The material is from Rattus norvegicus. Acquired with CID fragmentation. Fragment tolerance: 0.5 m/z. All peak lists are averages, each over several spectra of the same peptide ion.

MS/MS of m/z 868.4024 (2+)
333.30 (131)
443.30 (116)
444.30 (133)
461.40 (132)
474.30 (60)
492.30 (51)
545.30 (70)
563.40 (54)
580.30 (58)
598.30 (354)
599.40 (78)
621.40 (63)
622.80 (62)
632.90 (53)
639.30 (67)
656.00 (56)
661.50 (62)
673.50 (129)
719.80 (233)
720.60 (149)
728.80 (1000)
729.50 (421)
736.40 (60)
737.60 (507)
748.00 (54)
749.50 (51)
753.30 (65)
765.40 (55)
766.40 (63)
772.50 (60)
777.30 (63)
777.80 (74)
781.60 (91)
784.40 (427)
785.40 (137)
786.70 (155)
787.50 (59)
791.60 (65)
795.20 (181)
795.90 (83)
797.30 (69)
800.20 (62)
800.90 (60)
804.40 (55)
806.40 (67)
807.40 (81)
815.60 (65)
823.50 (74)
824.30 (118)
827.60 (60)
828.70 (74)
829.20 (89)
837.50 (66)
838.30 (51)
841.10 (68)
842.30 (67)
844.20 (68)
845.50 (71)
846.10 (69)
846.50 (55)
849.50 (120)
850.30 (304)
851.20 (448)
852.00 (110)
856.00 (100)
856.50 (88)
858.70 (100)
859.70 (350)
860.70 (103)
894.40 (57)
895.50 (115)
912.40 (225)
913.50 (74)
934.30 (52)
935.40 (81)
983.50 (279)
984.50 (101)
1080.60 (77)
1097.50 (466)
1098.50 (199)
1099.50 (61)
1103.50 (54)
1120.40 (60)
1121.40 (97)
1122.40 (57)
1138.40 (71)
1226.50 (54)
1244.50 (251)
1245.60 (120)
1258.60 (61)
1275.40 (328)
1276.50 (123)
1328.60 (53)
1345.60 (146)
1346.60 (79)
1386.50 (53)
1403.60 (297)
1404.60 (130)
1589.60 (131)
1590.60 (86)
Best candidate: FDQTFNAQWHQWK
Match confidence: firm, 99%
Modified residues: none | Formula: C82H106N22O21
Peak annotations: y2 333.30, y3-18 443.30, y3-17 444.30, y3 461.40, b4-18 474.30, y4-18 580.30, y4 598.30, y4 13C 599.40, y9(2+) 622.80, b5 639.30, y10(2+) 673.50, y11(2+) 737.60, b6 753.30, y5-18 766.40, y5 784.40, y5 13C 785.40, b7-18 806.40, b7-17 807.40, b7 824.30, prec-18(2+) 859.70, y6-18 894.40, y6-17 895.50, y6 912.40, y6 13C 913.50, b8-18 934.30, b8-17 935.40, y7 983.50, y7 13C 984.50, y8 1097.50, y8 13C 1098.50, b9-18 1120.40, b9-17 1121.40, b9-17 13C 1122.40, b9 1138.40, y9 1244.50, y9 13C 1245.60, b10-17 1258.60, b10 1275.40, b10 13C 1276.50, y10-17 1328.60, y10 1345.60, y10 13C 1346.60, b11-17 1386.50, b11 1403.60, b11 13C 1404.60, b12 1589.60, b12 13C 1590.60